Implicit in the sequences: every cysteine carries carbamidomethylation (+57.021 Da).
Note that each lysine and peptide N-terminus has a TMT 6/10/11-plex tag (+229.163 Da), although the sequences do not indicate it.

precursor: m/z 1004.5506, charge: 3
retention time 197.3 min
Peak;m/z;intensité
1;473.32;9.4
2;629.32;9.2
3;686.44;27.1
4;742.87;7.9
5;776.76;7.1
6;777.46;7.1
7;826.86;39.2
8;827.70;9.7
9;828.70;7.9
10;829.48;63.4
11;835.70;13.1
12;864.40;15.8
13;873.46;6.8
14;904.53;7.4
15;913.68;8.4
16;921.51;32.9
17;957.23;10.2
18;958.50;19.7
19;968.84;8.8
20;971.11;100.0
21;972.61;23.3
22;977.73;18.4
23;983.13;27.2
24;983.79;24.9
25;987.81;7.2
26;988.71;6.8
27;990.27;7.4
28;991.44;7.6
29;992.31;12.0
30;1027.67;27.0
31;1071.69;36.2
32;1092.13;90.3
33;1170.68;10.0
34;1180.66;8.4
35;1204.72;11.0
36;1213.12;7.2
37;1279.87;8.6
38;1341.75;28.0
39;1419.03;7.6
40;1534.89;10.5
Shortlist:
* LKPECLGDISVGNVLEPGAGAVMAR | good
Mass error: -1.6 ppm; Share of listed intensity explained: 60%; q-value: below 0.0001; Order taken from the database: L1-G7, S10-V11, P17-A19, G20-R25
Peak assignments: b_7 2+ at 629.32; b_8 2+ at 686.44; b_9 2+ at 742.87; y_9 at 829.48; b_12 2+ at 864.40; b_13 2+ at 921.51; y_10 at 958.50; b_14 2+ at 971.11; b_15 2+ at 1027.67; y_11 at 1071.69; b_16 2+ at 1092.13; y_12 at 1170.68; b_19 2+ at 1204.72; y_14 at 1341.75

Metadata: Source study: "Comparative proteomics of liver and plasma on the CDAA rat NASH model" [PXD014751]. The specimen is from Rattus norvegicus. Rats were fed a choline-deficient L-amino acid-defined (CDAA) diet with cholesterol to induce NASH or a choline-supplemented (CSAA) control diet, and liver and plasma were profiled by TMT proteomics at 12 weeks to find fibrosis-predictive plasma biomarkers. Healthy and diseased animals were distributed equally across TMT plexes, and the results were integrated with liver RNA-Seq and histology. Experimental condition: strain: Han Wistar (RjHan:WI); time: 12 weeks on diet; diet: CDAA and CSAA animals mixed in one TMT plex. The peptides come from proteins digested with trypsin. How were the spectra acquired? On Orbitrap Fusion Lumos, using CID. Expect fragment mass errors of up to 0.5 m/z.